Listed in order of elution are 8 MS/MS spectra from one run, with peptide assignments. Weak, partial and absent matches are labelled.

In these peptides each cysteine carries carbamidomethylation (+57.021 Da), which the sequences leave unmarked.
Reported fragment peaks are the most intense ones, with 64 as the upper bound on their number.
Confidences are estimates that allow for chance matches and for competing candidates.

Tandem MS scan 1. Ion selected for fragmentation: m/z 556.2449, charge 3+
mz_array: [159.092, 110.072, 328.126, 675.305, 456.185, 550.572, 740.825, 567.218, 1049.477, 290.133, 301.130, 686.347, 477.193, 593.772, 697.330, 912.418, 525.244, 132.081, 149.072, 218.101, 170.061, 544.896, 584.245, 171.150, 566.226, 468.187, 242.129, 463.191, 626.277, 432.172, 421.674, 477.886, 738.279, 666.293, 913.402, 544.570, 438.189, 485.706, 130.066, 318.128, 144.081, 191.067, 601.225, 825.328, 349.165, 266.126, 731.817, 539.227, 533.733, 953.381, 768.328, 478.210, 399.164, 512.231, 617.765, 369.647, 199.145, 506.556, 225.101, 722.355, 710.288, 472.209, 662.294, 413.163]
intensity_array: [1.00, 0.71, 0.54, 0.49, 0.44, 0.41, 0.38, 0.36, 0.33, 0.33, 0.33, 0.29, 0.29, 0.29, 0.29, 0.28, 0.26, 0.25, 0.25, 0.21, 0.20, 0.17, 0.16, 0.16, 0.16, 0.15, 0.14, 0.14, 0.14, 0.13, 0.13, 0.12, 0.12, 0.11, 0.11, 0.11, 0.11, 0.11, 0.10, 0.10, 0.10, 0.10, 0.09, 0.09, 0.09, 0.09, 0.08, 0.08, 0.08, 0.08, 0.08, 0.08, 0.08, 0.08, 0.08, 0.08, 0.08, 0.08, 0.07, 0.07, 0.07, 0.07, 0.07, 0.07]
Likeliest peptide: WMYHHSQLQGAHGD, near certain
Elemental formula: C73H99N23O21S | Calculated monoisotopic mass: 1665.7107 Da
Annotation: 191.067 is y2, 328.126 is y3, 399.164 is y4, 456.185 is y5, 584.245 is y6, 697.330 is y7, 349.165 is y7 2+, 912.418 is y9, 1049.477 is y10, 525.244 is y10 2+, 593.772 is y11 2+, 675.305 is y12 2+, 740.825 is y13 2+, 318.128 is b2, 421.674 is b6 2+, 485.706 is b7 2+, 567.218 is y6-NH3, 666.293 is y12-H2O 2+, 731.817 is y13-H2O 2+, 953.381 is b7-NH3, 477.193 is b7-NH3 2+, 533.733 is b8-NH3 2+, 626.277 is b10-NH3 2+, 290.133 is a2, 550.572 is p-NH3 3+, 266.126 is internal GAH, 301.130 is internal YH, 432.172 is internal MYH, 438.189 is internal YHH, 110.072 is immonium H, 159.092 is immonium W

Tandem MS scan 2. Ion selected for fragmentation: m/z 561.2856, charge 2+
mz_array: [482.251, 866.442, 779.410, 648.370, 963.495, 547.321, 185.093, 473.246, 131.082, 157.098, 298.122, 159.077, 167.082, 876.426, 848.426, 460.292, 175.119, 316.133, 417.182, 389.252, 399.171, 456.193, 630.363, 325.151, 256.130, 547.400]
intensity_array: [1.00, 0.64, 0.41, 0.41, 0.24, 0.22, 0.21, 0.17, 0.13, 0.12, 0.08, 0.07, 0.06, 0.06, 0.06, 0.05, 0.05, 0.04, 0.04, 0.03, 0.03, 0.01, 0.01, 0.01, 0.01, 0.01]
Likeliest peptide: SAPSMTSATLR, near certain
Elemental formula: C45H80N14O17S | Calculated monoisotopic mass: 1120.5547 Da
Annotation: 175.119 is y1, 389.252 is y3, 460.292 is y4, 547.321 is y5, 648.370 is y6, 779.410 is y7, 866.442 is y8, 963.495 is y9, 482.251 is y9 2+, 159.077 is b2, 256.130 is b3, 630.363 is y6-H2O, 848.426 is y8-H2O, 473.246 is y9-H2O 2+, 325.151 is b4-H2O, 456.193 is b5-H2O, 131.082 is a2, 157.098 is internal PS-CO, 167.082 is internal PS-H2O, 185.093 is internal PS, 298.122 is internal PSM-H2O, 316.133 is internal PSM, 417.182 is internal PSMT

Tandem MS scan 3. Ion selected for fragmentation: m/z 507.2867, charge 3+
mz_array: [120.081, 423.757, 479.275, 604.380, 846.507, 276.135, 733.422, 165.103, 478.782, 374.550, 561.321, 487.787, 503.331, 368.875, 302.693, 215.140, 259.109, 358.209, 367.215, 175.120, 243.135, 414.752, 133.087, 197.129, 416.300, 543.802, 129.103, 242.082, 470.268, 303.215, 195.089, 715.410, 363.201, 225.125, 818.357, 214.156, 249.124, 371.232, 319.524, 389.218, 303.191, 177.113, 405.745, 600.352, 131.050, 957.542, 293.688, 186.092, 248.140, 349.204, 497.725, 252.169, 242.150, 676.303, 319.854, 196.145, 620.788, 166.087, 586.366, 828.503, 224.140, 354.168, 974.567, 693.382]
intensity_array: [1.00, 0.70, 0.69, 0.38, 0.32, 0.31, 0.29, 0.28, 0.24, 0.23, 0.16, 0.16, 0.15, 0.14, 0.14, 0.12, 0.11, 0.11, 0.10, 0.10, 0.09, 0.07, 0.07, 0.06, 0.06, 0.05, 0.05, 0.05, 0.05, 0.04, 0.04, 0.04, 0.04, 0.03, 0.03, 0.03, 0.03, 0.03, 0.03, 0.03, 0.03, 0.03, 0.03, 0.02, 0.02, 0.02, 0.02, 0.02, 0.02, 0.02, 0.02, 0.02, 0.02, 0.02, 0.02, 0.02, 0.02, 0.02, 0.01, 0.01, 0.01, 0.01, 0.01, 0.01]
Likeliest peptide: [Acetyl]-SLRFQLETSLKR, very likely
Elemental formula: C67H114N20O20 | Calculated monoisotopic mass: 1518.8518 Da
Annotation: 175.120 is y1, 303.215 is y2, 416.300 is y3, 503.331 is y4, 252.169 is y4 2+, 604.380 is y5, 302.693 is y5 2+, 733.422 is y6, 367.215 is y6 2+, 846.507 is y7, 423.757 is y7 2+, 974.567 is y8, 487.787 is y8 2+, 561.321 is y9 2+, 374.550 is y9 3+, 243.135 is b2, 586.366 is y5-H2O, 293.688 is y5-H2O 2+, 715.410 is y6-H2O, 358.209 is y6-H2O 2+, 828.503 is y7-H2O, 414.752 is y7-H2O 2+, 957.542 is y8-NH3, 478.782 is y8-H2O 2+, 479.275 is y8-NH3 2+, 225.125 is b2-H2O, 215.140 is a2, 214.156 is internal QL-CO, 242.150 is internal QL, 248.140 is internal FQ-CO, 276.135 is internal FQ, 389.218 is internal FQL, 120.081 is immonium F

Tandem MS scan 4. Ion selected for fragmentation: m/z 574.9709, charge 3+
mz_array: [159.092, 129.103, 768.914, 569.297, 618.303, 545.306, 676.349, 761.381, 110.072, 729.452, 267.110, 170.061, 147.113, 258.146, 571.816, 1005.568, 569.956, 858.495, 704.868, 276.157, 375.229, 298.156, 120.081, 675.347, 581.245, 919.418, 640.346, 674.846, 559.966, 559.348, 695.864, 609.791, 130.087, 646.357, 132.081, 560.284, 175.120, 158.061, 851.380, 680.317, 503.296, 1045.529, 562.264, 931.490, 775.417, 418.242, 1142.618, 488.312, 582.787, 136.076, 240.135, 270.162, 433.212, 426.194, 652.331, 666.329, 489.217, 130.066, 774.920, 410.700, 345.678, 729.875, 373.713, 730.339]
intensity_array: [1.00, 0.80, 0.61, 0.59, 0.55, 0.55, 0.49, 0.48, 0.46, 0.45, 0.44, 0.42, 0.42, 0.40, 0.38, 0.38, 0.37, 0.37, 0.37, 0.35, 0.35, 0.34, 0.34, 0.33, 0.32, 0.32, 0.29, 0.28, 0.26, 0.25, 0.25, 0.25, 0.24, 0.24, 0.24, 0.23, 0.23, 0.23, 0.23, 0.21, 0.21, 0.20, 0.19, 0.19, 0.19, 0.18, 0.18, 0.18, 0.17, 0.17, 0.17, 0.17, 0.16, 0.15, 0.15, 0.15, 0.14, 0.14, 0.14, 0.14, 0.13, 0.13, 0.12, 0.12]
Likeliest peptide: WKEHHFEGIALVEK, near certain
Elemental formula: C81H119N21O21 | Calculated monoisotopic mass: 1721.8889 Da
Annotation: 147.113 is y1, 276.157 is y2, 375.229 is y3, 488.312 is y4, 559.348 is y5, 729.452 is y7, 858.495 is y8, 1005.568 is y9, 1142.618 is y10, 571.816 is y10 2+, 640.346 is y11 2+, 704.868 is y12 2+, 768.914 is y13 2+, 433.212 is b6 2+, 582.787 is b9 2+, 618.303 is b10 2+, 674.846 is b11 2+, 129.103 is y1-H2O, 130.087 is y1-NH3, 258.146 is y2-H2O, 695.864 is y12-H2O 2+, 298.156 is b2-NH3, 489.217 is b7-NH3 2+, 609.791 is b10-NH3 2+, 666.329 is b11-NH3 2+, 569.297 is p-NH3 3+, 267.110 is internal EH, 110.072 is immonium H, 120.081 is immonium F, 159.092 is immonium W, 675.347 is b11 2+ M+1

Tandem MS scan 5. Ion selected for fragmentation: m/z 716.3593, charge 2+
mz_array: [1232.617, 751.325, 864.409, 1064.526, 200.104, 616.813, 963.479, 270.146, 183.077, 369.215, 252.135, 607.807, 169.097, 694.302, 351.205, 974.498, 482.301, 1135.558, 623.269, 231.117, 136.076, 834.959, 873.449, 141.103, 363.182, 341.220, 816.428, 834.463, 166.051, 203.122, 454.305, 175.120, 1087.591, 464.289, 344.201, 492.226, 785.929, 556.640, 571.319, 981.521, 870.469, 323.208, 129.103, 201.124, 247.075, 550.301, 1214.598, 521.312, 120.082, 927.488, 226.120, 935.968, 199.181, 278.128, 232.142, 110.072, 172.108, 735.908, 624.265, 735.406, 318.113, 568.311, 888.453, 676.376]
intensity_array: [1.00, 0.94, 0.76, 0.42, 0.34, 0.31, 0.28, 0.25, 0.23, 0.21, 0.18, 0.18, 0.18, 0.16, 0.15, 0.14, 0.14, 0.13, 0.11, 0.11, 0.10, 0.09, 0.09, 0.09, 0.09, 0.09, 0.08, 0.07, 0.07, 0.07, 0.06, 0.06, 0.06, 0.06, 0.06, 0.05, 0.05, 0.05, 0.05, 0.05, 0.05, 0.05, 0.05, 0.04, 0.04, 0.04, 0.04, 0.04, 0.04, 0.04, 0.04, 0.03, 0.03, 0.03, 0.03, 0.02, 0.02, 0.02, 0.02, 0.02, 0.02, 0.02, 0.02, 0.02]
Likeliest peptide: [Carbamyl]-RPATVLGAMEMGR, very likely
Elemental formula: C58H102N20O18S2 | Calculated monoisotopic mass: 1430.7122 Da
Annotation: 175.120 is y1, 232.142 is y2, 363.182 is y3, 492.226 is y4, 623.269 is y5, 694.302 is y6, 751.325 is y7, 864.409 is y8, 963.479 is y9, 1064.526 is y10, 1135.558 is y11, 1232.617 is y12, 616.813 is y12 2+, 1214.598 is y12-H2O, 607.807 is y12-H2O 2+, 141.103 is internal PA-CO, 169.097 is internal PA, 201.124 is internal TV, 252.135 is internal PAT-H2O, 270.146 is internal PAT, 318.113 is internal EMG, 341.220 is internal VLGA, 369.215 is internal PATV, 482.301 is internal PATVL

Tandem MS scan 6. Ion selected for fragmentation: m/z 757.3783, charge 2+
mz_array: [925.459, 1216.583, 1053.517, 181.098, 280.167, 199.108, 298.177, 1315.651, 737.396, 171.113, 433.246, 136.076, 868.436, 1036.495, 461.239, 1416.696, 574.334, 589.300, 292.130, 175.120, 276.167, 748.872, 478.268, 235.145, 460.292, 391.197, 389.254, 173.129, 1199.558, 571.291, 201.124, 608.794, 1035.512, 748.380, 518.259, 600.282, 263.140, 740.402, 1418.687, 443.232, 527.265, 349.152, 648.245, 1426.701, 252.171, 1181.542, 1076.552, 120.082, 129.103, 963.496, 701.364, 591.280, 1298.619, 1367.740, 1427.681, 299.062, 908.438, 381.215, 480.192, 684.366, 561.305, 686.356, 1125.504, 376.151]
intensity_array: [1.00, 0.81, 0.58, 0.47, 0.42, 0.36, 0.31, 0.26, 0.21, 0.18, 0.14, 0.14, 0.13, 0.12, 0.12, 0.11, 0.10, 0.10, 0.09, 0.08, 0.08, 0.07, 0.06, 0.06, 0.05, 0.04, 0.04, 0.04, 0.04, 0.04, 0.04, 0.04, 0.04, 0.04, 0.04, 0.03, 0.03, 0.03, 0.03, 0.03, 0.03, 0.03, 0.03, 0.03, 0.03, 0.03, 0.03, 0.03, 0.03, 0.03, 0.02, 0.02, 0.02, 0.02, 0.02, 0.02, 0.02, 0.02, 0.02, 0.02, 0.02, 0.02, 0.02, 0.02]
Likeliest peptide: PTVYQGMYNAITR, near certain
Elemental formula: C67H104N18O20S | Calculated monoisotopic mass: 1512.7395 Da
Annotation: 175.120 is y1, 276.167 is y2, 389.254 is y3, 460.292 is y4, 574.334 is y5, 737.396 is y6, 868.436 is y7, 925.459 is y8, 1053.517 is y9, 527.265 is y9 2+, 1216.583 is y10, 608.794 is y10 2+, 1315.651 is y11, 1416.696 is y12, 199.108 is b2, 298.177 is b3, 461.239 is b4, 589.300 is b5, 1125.504 is b10, 908.438 is y8-NH3, 1035.512 is y9-H2O, 1036.495 is y9-NH3, 518.259 is y9-H2O 2+, 1199.558 is y10-NH3, 600.282 is y10-NH3 2+, 1298.619 is y11-NH3, 181.098 is b2-H2O, 280.167 is b3-H2O, 443.232 is b4-H2O, 571.291 is b5-H2O, 171.113 is a2, 433.246 is a4, 561.305 is a5, 748.380 is p-H2O 2+, 748.872 is p-NH3 2+, 173.129 is internal TV-CO, 201.124 is internal TV, 235.145 is internal VY-CO, 263.140 is internal VY, 292.130 is internal YQ, 349.152 is internal YQG, 391.197 is internal VYQ, 480.192 is internal YQGM, 136.076 is immonium Y

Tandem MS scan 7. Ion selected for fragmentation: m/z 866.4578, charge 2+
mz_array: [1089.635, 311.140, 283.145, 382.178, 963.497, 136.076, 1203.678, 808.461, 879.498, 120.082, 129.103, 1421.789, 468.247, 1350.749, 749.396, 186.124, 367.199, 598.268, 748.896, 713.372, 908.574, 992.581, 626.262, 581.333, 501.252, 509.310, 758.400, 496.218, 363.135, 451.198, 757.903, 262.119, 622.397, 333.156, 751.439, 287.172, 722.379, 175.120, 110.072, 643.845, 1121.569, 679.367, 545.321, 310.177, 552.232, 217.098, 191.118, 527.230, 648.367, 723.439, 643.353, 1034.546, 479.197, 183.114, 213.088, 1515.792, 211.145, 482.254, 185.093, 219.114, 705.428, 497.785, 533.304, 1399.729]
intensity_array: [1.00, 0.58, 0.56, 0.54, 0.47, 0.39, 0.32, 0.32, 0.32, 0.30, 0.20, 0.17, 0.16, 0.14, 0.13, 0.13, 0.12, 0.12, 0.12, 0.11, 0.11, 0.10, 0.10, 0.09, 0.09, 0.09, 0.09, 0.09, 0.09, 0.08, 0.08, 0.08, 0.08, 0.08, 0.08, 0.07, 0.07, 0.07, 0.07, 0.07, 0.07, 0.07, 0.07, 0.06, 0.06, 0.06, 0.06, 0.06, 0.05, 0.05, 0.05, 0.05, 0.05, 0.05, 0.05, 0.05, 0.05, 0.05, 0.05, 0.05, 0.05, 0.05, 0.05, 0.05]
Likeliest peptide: FYAFNPLAGGLLTGKY, near certain
Elemental formula: C85H122N18O21 | Calculated monoisotopic mass: 1730.9032 Da
Annotation: 310.177 is y2, 367.199 is y3, 468.247 is y4, 581.333 is y5, 751.439 is y7, 808.461 is y8, 879.498 is y9, 992.581 is y10, 1089.635 is y11, 545.321 is y11 2+, 1203.678 is y12, 1350.749 is y13, 1421.789 is y14, 311.140 is b2, 382.178 is b3, 626.262 is b5-NH3, 283.145 is a2, 186.124 is internal GK, 191.118 is internal AF-CO, 211.145 is internal PL, 219.114 is internal AF, 262.119 is internal FN, 287.172 is internal TGK, 333.156 is internal AFN, 496.218 is internal YAFN, 509.310 is internal PLAGGL, 120.082 is immonium F, 136.076 is immonium Y

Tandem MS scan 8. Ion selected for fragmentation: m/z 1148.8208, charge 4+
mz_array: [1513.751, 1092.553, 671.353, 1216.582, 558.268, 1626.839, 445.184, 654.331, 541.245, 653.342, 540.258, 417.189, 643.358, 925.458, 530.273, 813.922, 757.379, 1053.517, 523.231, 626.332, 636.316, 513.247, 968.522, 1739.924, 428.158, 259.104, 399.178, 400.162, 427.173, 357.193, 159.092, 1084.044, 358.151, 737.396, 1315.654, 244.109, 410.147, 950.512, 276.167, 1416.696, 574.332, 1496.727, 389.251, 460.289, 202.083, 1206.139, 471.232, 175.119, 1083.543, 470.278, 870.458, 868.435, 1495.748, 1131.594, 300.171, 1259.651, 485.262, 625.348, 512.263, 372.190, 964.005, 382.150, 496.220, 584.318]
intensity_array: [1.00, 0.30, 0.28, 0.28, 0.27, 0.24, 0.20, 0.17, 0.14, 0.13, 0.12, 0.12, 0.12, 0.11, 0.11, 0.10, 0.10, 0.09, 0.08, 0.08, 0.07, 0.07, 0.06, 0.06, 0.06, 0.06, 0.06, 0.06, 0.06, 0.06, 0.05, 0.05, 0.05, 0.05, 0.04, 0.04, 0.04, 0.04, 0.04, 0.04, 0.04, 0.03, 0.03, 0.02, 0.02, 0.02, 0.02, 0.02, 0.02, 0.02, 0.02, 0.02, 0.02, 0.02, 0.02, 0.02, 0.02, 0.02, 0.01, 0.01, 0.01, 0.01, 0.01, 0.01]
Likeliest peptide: VELGLSNYAAWEVAEICTLCKSNGWILPTVYQGMYNAITR at M+1, likely; else VELGLSNYAAWEVAEICTLCKSN[Deamidated]GWILPTVYQGMYNAITR, long shot
Annotation, taking the likeliest candidate: 175.119 is y1, 276.167 is y2, 389.251 is y3, 460.289 is y4, 574.332 is y5, 737.396 is y6, 868.435 is y7, 925.458 is y8, 1053.517 is y9, 1216.582 is y10, 1315.654 is y11, 1416.696 is y12, 1513.751 is y13, 757.379 is y13 2+, 1626.839 is y14, 813.922 is y14 2+, 1739.924 is y15, 870.458 is y15 2+, 1092.553 is y19 2+, 1495.748 is y13-H2O, 1496.727 is y13-NH3, 1083.543 is y19-H2O 2+, 1084.044 is y19-NH3 2+, 202.083 is internal SN, 244.109 is internal GW, 259.104 is internal SNG, 300.171 is internal WI, 357.193 is internal GWI, 358.151 is internal NGW, 372.190 is internal GLSN, 445.184 is internal SNGW, 470.278 is internal GWIL, 159.092 is immonium W

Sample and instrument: Organism: Homo sapiens. Fragmentation was done with HCD.